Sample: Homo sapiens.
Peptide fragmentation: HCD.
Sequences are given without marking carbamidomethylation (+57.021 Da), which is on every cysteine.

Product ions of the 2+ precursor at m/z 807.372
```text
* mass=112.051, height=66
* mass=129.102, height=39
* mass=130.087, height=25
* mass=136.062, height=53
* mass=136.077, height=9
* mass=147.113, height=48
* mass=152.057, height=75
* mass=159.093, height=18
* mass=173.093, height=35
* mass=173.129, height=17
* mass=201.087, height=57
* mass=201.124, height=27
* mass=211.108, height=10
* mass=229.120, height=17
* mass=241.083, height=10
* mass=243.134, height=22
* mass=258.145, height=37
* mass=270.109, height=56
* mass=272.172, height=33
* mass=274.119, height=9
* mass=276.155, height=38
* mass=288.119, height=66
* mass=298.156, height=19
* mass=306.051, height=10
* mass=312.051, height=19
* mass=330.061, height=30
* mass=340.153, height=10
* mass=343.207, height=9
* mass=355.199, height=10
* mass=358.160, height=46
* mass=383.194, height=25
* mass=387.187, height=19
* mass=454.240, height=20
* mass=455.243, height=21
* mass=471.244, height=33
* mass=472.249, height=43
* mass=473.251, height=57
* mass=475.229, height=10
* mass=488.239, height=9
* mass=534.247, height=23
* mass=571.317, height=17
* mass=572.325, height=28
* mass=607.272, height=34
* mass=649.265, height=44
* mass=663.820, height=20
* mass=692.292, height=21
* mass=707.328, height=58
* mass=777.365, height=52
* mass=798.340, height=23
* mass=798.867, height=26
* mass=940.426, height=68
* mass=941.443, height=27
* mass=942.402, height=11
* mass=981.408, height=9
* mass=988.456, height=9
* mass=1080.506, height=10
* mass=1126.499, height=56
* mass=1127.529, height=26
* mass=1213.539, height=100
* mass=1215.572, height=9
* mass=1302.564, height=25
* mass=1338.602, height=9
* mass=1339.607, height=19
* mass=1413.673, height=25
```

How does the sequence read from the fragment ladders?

With m/z 807.372 and charge 2+, the precursor has a neutral mass of 1612.729 Da.

Starting from water plus a proton (19.018), the y series reads from the C-terminus:
y1 147.113: +128.095 = K
y2 276.155: +129.042 = E
y4 534.247: +258.092 = perhaps E + E
y5 649.265: +115.018 = D
y6 777.365: +128.100 = K
y7 940.426: +163.061 = Y
y8 1126.499: +186.073 = W
y9 1213.539: +87.040 = S
y11 1413.673: +200.134 = maybe L/I + S, or T + V; order not shown
Final y -> MH+: 200.06 = maybe A + E; order not shown

Starting from a proton (1.007), the b series reads from the N-terminus:
b2 201.087: +200.080 = maybe A + E; order not shown
b3 288.119: +87.032 = S
b5 488.239: +200.120 = maybe L/I + S, or T + V; order not shown
b? 1080.506: +592.267 = a gap (residues unknown)
b? 1338.602: +258.096 = perhaps E + E
Step from the final b ion to the whole peptide (MH+ - H2O): 257.12 = maybe A + W, or E + K; order not shown

Joining the ladders at b 288.119 and y 1213.539: 113.09 = L/I

So far the sequence reads [gap 200.080]SLSWYKD[gap 258.096]EK, with masses in place of the unread parts. Leu and Ile weigh the same, so both are written L.

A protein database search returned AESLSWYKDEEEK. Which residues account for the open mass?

200.080: AE, 200.080 by calculation
258.096: EE, 258.085 by calculation
The peptide's calculated mass is 1612.726 Da.

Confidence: 99%
Peak labels: 1213.539 = y9+; 940.426 = y7+; 288.119 = b3+; 707.328 = y11++; 201.087 = b2+; 270.109 = b3-H2O+; 1126.499 = y8+; 777.365 = y6+; 147.113 = y1+; 649.265 = y5+; 129.102 = y1-H2O+; 276.155 = y2+; 258.145 = y2-H2O+; 173.093 = a2+; 607.272 = y9++; 201.124 = int SL; 798.867 = prec-NH3++; 383.194 = b4-H2O+; 130.087 = y1-NH3+; 1413.673 = y11+; 534.247 = y4+; 663.820 = y10++; 387.187 = y3-H2O+; 159.093 = imm(W); 173.129 = int SL-CO; 1080.506 = b9+; 136.077 = imm(Y); 1338.602 = b11+; 488.239 = b5+; 274.119 = int SW